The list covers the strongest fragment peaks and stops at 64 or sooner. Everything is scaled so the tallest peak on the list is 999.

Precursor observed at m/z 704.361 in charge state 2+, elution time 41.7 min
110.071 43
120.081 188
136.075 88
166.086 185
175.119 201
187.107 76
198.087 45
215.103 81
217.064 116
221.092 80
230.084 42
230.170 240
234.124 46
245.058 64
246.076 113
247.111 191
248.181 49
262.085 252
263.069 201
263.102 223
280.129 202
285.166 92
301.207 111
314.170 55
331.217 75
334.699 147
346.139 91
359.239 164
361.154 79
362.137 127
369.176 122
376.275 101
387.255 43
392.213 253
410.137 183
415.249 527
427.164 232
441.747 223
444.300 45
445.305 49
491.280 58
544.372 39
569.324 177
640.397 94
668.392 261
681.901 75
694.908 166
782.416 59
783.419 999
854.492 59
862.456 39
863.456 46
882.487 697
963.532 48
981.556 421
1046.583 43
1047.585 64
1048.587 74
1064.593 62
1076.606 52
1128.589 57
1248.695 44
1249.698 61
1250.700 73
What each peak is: 166.086 is y(1) | 280.129 is y(2) | 427.164 is y(3) | 301.207 is b(1) | 415.249 is b(2) | 569.324 is b(4) | 668.392 is b(5) | 783.419 is b(6) | 882.487 is b(7) | 981.556 is b(8) | 1128.589 is b(9) | 263.102 is y(2)-NH3 | 410.137 is y(3)-NH3 | 1064.593 is b(9)-CH4SO | 387.255 is a(2) | 640.397 is a(5) | 854.492 is a(7) | 187.107 is int VD-CO | 215.103 is int VD | 247.111 is int VM[+15.9949] | 262.085 is int M[+15.9949]N | 314.170 is int VDV | 361.154 is int VM[+15.9949]N | 369.176 is int PGVD | 120.081 is Imm-F | 230.170 is whole tag
Ranking: {"[+229.1629]-ANPGVDVVM[+15.9949]NF": "99%"}
PTMs: a TMT 6/10/11-plex tag on the N-terminus and oxidation on M9
Chemical formula: C59[13C]4H99N14[15N]O19S
Calculated monoisotopic mass: 1406.7067 Da
Protein: Molybdate ABC transporter substrate-binding protein (modA, A0A6P1ZHP4)
Position in protein: 51-61
Taxon: Oceanidesulfovibrio marinus
Neutral mass: 1406.707 Da
Peptide ends: one end was not made by the enzyme

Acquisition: Species sampled: Oceanidesulfovibrio marinus. Conditions of this sample: run type: fraction series; strain: CS1; material: cells. The sample was digested using trypsin. MS2 spectra: HCD, acquired on Q Exactive Plus.